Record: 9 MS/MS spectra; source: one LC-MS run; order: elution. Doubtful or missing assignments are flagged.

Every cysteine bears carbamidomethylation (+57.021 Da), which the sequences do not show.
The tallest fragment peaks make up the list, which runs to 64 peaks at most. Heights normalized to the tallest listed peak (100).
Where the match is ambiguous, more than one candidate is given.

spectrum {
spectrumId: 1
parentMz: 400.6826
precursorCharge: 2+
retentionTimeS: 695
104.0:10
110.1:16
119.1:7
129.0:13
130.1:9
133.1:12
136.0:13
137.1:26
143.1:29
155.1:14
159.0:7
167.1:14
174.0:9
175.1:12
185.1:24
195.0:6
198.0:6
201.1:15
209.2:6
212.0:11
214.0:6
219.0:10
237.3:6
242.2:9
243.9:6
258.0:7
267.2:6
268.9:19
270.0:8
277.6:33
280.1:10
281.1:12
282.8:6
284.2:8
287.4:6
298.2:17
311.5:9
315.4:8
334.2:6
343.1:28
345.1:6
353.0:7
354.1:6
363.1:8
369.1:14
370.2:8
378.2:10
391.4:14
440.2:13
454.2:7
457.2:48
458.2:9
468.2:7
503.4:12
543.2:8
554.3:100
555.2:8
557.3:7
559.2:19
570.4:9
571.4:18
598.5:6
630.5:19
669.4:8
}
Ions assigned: 185.1 = y1 +R[Label:13C(6)15N(4)]; 242.2 = y2 +G; 343.1 = y3 +T; 457.2 = y4 +N; 554.3 = y5 +P; 277.6 = y5^2; 669.4 = y6 +D; 559.2 = b5; 167.1 = y1-H2O; 219.0 = a2; 440.2 = b4-H2O or y4-NH3; 555.2 = y5 13C
Best hit: MDPNTGR[Label:13C(6)15N(4)] - confident, 99%
Precursor mass error: -1.9 ppm; Cleavages seen: 6 of 6; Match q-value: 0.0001; Precursor neutral mass: 799.351 Da

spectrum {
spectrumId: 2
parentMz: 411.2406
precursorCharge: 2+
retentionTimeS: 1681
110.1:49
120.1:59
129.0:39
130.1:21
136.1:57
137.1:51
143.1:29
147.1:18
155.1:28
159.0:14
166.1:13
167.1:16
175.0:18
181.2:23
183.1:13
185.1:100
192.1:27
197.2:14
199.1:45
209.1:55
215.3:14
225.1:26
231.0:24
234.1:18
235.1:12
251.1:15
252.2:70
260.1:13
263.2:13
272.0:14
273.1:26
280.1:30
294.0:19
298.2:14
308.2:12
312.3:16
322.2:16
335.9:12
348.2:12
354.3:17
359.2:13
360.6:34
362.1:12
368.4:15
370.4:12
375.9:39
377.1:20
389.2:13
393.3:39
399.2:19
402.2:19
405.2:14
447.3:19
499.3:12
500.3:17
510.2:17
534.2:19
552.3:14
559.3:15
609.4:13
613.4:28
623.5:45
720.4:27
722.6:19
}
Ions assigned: 155.1 = y1 +K[Label:13C(6)15N(2)]; 252.2 = y2 +P; 399.2 = y3 +F; 500.3 = y4 +T; 613.4 = y5 +L; 375.9 = y6^2 +H; 209.1 = b2 +AH; 322.2 = b3 +L; 234.1 = y2-H2O; 405.2 = b4-H2O; 552.3 = b5-H2O; 181.2 = a2; 402.2 = p-H2O^2; 110.1 = Imm-H; 120.1 = Imm-F
Best hit: AHLTFPK[Label:13C(6)15N(2)] - confident, 99%
Precursor mass error: -2.5 ppm; Cleavages seen: 6 of 6; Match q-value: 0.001; Precursor neutral mass: 820.467 Da

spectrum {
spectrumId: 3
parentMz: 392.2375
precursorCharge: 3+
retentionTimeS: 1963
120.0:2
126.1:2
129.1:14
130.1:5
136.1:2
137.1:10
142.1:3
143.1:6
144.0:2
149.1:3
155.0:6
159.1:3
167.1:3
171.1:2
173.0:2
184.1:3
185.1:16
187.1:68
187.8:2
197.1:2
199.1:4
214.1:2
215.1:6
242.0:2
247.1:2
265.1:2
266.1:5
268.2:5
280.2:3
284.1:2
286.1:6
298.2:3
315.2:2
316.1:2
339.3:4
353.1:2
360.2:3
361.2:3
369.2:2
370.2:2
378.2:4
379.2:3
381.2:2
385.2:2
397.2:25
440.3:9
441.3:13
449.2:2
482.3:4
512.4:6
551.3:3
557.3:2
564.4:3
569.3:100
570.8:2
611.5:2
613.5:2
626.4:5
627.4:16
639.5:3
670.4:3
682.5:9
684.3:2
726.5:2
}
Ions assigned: 155.0 = y1 +K[Label:13C(6)15N(2)]; 268.2 = y2 +L; 381.2 = y3 +L; 482.3 = y4 +T; 378.2 = b3 +K[Label:13C(6)15N(2)]QL; 449.2 = b4 +A; 564.4 = b5 +D; 137.1 = y1-H2O; 360.2 = b3-H2O
Best hit: K[Label:13C(6)15N(2)]QLADETLLK[Label:13C(6)15N(2)] - fairly confident, 90%
Precursor mass error: -2.8 ppm; Cleavages seen: 7 of 9; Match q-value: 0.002; Precursor neutral mass: 1173.691 Da

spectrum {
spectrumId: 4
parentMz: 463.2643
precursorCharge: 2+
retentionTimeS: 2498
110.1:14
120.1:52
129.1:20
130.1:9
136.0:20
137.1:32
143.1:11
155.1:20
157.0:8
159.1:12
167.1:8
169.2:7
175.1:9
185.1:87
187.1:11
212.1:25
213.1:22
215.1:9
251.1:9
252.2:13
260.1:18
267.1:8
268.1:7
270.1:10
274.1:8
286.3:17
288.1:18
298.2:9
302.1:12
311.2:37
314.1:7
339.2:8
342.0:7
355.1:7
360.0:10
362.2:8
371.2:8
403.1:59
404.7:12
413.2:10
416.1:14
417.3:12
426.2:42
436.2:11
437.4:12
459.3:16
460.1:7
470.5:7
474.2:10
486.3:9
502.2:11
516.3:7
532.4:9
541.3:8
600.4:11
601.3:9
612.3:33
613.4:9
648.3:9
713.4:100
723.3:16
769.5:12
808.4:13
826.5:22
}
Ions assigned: 155.1 = y1 +K[Label:13C(6)15N(2)]; 212.1 = y2 +G; 311.2 = y3 +V; 426.2 = y4 +D; 612.3 = y5 +W; 713.4 = y6 +T; 826.5 = y7 +L; 314.1 = b3 +VLT; 137.1 = y1-H2O; 808.4 = y7-H2O; 185.1 = a2; 286.3 = a3; 159.1 = Imm-W; 613.4 = y5 13C
Best hit: VLTWDVGK[Label:13C(6)15N(2)] - confident, 99%
Precursor mass error: -2.1 ppm; Cleavages seen: 7 of 7; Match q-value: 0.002; Precursor neutral mass: 924.514 Da

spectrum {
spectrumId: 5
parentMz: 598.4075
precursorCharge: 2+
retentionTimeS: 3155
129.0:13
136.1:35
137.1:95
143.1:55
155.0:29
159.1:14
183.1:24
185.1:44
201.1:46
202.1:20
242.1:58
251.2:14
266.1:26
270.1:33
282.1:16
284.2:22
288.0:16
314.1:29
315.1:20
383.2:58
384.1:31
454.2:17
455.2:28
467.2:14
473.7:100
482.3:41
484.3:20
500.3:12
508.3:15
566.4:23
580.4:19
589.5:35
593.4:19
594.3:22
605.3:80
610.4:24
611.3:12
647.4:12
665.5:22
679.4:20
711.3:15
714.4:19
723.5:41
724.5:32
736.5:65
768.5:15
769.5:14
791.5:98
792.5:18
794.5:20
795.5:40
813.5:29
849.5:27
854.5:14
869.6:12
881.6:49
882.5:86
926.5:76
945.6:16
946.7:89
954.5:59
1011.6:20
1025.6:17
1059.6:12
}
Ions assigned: 155.0 = y1 +K[Label:13C(6)15N(2)]; 665.5 = y6; 736.5 = y7 +A; 849.5 = y8 +L; 946.7 = y9 +P; 473.7 = y9^2; 1059.6 = y10 +L; 137.1 = y1-H2O; 251.2 = y2-NH3; 589.5 = p-H2O^2
Best hit: K[Label:13C(6)15N(2)]LPLAGQVLLK[Label:13C(6)15N(2)] - leaning, 80%; else something else - doubtful, 20%
Precursor neutral mass: 1194.800 Da

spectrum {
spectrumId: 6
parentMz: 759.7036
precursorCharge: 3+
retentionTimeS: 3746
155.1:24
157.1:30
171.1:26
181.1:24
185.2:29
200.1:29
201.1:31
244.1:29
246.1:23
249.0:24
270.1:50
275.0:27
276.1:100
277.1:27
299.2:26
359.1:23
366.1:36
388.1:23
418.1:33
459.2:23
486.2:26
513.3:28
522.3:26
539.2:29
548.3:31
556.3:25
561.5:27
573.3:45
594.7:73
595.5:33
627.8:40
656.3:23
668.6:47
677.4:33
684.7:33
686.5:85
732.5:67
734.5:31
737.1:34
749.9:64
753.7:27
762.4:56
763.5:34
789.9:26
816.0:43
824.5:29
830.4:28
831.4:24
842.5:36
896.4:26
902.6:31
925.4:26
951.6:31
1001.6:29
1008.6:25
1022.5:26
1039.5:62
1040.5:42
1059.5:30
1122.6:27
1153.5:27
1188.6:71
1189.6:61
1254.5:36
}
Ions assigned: 185.2 = y1 +R[Label:13C(6)15N(4)]; 200.1 = y3^2 +TL; 486.2 = y4 +S; 573.3 = y5 +S; 686.5 = y6 +L; 842.5 = y8 +GV; 1059.5 = y10 +GC; 594.7 = y12^2 +GA; 1039.5 = y19^2; 201.1 = b2 +LS; 556.3 = b5 +LQN; 896.4 = b17^2; 824.5 = y8-H2O; 539.2 = b5-NH3; 753.7 = p-H2O^3
Best hit: LSLQNCCLTGAGCGVLSSTLR[Label:13C(6)15N(4)] - confident, 99%
Precursor mass error: -2.7 ppm; Cleavages seen: 10 of 20; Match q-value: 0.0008; Precursor neutral mass: 2276.089 Da

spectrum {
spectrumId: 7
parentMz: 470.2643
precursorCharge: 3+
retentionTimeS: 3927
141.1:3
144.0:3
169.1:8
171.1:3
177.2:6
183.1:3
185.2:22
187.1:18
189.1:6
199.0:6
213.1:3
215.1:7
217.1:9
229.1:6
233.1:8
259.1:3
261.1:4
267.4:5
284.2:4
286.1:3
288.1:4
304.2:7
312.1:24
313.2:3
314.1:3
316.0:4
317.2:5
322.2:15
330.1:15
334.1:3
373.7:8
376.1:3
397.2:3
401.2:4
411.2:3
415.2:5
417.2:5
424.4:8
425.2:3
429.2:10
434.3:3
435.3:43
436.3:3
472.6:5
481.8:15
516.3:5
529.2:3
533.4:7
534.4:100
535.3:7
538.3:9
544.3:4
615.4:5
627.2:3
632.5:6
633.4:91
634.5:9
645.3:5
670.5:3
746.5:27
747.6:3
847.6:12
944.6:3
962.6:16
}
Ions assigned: 185.2 = y1 +R[Label:13C(6)15N(4)]; 322.2 = y2 +H; 435.3 = y3 +L; 534.4 = y4 +V; 633.4 = y5 +V; 746.5 = y6 +L; 373.7 = y6^2; 847.6 = y7 +T; 424.4 = y7^2; 962.6 = y8 +D; 481.8 = y8^2; 538.3 = y9^2 +L; 187.1 = b2 +EG; 334.1 = b3 +F; 304.2 = y2-H2O; 417.2 = y3-H2O; 516.3 = y4-H2O; 615.4 = y5-H2O; 944.6 = y8-H2O; 169.1 = b2-H2O; 645.3 = b6-H2O; 429.2 = b4-H2O or b8-H2O^2; 436.3 = y3 13C; 634.5 = y5 13C; 747.6 = y6 13C
Best hit: EGFLDTLVVLHR[Label:13C(6)15N(4)] - confident, 99%
Precursor mass error: -2.8 ppm; Cleavages seen: 10 of 11; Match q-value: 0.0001; Precursor neutral mass: 1407.771 Da

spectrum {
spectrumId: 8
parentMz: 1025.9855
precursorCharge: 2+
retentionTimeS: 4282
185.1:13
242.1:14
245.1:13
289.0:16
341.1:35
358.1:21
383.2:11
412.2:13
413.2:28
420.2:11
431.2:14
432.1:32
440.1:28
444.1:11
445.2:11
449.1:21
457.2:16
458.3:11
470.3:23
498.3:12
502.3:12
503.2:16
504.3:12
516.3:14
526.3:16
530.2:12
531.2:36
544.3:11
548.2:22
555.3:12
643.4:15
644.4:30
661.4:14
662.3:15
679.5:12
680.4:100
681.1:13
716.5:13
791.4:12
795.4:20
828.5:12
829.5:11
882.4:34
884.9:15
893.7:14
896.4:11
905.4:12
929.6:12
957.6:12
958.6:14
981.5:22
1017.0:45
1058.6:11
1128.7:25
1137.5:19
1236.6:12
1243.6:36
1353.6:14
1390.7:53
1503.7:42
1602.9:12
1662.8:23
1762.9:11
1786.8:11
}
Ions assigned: 383.2 = y3 +DLK[Label:13C(6)15N(2)]; 470.3 = y4 +S; 680.4 = y6 +PL; 795.4 = y7 +D; 882.4 = y8 +S; 981.5 = y9 +V; 1128.7 = y10 +F; 1243.6 = y11 +D; 1390.7 = y12 +F; 1503.7 = y13 +L; 1602.9 = y14 +V; 1762.9 = y15 +C; 289.0 = b2 +QC; 449.1 = b3 +C; 548.2 = b4 +V; 661.4 = b5 +L; 662.3 = y6-H2O; 431.2 = b3-H2O; 432.1 = b3-NH3; 530.2 = b4-H2O; 531.2 = b4-NH3; 643.4 = b5-H2O; 644.4 = b5-NH3; 791.4 = b6-NH3; 905.4 = b7-H2O; 1353.6 = b11-H2O; 1017.0 = p-H2O^2
Best hit: QCCVLFDFVSDPLSDLK[Label:13C(6)15N(2)] - confident, 99%
Precursor mass error: -3.2 ppm; Cleavages seen: 12 of 16; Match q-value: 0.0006; Precursor neutral mass: 2049.956 Da

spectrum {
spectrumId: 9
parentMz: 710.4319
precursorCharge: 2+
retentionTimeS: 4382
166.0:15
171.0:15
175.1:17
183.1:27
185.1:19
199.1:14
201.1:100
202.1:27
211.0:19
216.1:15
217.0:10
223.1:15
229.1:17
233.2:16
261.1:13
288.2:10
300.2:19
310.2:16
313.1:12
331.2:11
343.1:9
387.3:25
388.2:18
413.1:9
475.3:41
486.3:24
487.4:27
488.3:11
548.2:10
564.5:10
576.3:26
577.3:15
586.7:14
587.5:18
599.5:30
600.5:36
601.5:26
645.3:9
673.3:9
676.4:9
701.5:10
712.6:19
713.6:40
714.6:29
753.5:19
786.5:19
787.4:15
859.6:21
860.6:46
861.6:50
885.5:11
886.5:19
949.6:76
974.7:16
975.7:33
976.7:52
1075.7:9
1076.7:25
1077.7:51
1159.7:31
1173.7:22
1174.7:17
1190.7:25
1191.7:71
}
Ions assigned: 185.1 = y1 +R[Label:13C(6)15N(4)]; 300.2 = y2 +D; 413.1 = y3 +L; 753.5 = y6 +VQL; 949.6 = y8 +PV; 475.3 = y8^2; 1159.7 = y10 +PL; 261.1 = b2 +FL; 233.2 = a2; 701.5 = p-H2O^2
Best hit: FLPLPVVQLLDR[Label:13C(6)15N(4)] - leaning, 75%; else something else - doubtful, 25%
Precursor neutral mass: 1418.849 Da

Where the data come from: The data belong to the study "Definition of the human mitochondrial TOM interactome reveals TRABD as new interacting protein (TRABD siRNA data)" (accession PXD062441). The sample under study is from Homo sapiens. Recorded for this sample: strain: HEK293 Flp-In T-REx; material: whole cell lysate; medium: SILAC DMEM high glucose with 10% dialyzed FBS; time: 72 h after siRNA transfection; silac mix: TRABD siRNA versus non-targeting siRNA. Digestion was done with trypsin. Fragmentation by HCD; spectra measured on Orbitrap Ascend. Fragments were measured at unit resolution, so match them within 0.5 m/z.